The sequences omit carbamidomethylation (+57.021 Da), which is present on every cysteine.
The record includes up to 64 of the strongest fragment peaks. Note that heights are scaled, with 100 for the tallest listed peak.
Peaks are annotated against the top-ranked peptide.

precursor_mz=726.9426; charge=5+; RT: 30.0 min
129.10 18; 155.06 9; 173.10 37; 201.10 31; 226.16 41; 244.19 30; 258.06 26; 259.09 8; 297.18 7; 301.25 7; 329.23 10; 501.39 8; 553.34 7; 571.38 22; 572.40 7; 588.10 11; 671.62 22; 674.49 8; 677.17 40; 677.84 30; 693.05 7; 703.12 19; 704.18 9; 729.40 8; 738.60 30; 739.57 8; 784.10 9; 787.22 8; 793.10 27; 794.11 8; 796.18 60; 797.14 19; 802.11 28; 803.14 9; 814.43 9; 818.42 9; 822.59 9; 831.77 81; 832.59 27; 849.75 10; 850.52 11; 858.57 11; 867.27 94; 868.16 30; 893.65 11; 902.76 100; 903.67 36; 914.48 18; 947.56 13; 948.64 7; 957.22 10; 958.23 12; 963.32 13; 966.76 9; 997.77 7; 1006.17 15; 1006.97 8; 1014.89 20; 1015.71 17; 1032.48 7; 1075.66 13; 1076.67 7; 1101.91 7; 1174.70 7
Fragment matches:
244.19  y2+ +PK
501.39  y4+ +EK
818.42  y7+ +STE
947.56  y8+ +E
1075.66  y9+ +K
1174.70  y10+ +V
703.12  y12++ +TE
738.60  y13++ +A
796.18  y14++ +D
831.77  y15++ +A
902.76  y17++ +AA
966.76  y18++ +Q
1014.89  y19++ +P
677.17  y19+++
1101.91  y31+++
201.10  b2+ +AE
258.06  b3+ +G
329.23  b4+ +A
1032.48  b11+
802.11  b16++
850.52  b17++ +P
914.48  b18++ +Q
129.10  y1-H2O+
226.16  y2-H2O+
893.65  y17-H2O++
173.10  a2+
301.25  a4+
867.27  y24+++ or y16++
1006.17  y19-H2O++ or y28+++
948.64  y8+ 13C
1076.67  y9+ 13C
Proposed peptide: AEGAGTEEEGTPKESEPQAAADATEVKESTEEKPK, 99%
Modified residues: none; Chemical formula: C149H240N40O65; Mass error: +1.7 ppm; Intensity explained: 65%; Protein: Brain acid soluble protein 1 (Basp1, Q91XV3); Location: 26-60; Species: Mus musculus; Stretches of unproven order: A1-E2, G5-T11, P12-E16, T24-E25, S29-E31, E32-K33, P34-K35

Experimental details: Organism(s): Mus musculus. Enzyme: trypsin. The fragmentation method was HCD, and the measurements were made on Orbitrap Fusion ETD. Expect fragment mass errors of up to 0.5 m/z.